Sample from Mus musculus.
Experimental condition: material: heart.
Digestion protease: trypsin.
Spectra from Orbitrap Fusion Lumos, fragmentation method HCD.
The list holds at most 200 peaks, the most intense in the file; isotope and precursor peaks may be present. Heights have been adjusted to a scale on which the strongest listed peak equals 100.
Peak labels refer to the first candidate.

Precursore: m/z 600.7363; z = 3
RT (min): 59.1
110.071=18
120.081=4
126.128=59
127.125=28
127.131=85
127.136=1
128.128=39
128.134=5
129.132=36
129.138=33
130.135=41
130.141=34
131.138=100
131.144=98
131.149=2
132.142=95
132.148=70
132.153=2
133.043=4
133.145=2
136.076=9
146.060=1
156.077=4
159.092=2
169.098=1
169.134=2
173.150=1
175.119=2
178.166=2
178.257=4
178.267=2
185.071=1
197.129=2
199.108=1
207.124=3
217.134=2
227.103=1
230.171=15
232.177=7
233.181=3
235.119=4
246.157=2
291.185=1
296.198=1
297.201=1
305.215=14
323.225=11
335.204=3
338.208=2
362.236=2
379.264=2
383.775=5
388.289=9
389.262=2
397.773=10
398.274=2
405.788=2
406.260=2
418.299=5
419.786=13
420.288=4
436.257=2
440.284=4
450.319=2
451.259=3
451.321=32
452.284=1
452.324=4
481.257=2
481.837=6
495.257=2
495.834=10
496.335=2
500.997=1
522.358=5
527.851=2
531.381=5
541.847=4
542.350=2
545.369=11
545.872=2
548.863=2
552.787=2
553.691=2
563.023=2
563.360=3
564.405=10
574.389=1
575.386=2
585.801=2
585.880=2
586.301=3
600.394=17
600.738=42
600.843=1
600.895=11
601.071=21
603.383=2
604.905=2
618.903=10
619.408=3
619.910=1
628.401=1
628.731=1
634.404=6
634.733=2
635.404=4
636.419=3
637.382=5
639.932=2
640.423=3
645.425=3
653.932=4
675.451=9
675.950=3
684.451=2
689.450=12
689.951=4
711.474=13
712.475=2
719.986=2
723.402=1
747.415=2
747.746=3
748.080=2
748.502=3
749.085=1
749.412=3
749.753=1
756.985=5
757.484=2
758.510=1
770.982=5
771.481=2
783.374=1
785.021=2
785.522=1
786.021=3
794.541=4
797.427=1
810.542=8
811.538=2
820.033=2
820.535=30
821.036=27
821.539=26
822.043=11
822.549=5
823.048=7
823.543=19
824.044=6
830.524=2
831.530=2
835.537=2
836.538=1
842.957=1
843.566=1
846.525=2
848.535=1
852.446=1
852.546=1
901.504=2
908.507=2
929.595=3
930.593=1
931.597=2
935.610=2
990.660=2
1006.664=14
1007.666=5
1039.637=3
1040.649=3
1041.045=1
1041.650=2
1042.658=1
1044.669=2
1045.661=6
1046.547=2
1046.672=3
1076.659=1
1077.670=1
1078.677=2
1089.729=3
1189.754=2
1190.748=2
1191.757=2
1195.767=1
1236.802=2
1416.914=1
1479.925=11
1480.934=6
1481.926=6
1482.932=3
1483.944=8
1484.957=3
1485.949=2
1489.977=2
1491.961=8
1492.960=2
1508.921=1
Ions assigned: y1 +K[+304.2071] 451.321, y2 +L 564.405, y3 +F 711.474, y4 +V 810.542, y6 +PV 1006.664, y7^2 +K[+304.2071] 719.986, b1 +[+304.2071]-G 362.236, b2 +K[+304.2071] 794.541, b2^2 397.773, b4 +PV 990.660, b4^2 495.834, b5 +V 1089.729, b5^2 545.369, b6 +F 1236.802, b6^2 618.903, b7^2 +L 675.451, b2-17^2 389.262, precursor^3 600.738, int PVV 296.198, F immonium 120.081, cleaved tag 305.215, reporter ion 126.128, reporter ion 127.125, reporter ion 127.131, reporter ion 127.136, reporter ion 128.128, reporter ion 128.134, reporter ion 129.132, reporter ion 129.138, reporter ion 130.135, reporter ion 130.141, reporter ion 131.138, reporter ion 131.144, reporter ion 131.149, reporter ion 132.142, reporter ion 132.148, reporter ion 132.153, reporter ion 133.145, b2^2 iso1 398.274, y1 iso1 452.324, b4^2 iso1 496.335, b5^2 iso1 545.872, precursor^3 iso1 601.071, b6^2 iso1 619.408, b6^2 iso2 619.910, b7^2 iso1 675.950, y3 iso1 712.475, y4 iso1 811.538, y6 iso1 1007.666
Candidate: [+304.2071]-GK[+304.2071]PVVFLK[+304.2071]
Reliability: 99%
Alternatives: n/a
Calculated mass: 1799.1855 Da
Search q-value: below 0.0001
Protein match: Obscurin (Obscn, A2AAJ9)
Position in protein: 3076-3083
Organism: Mus musculus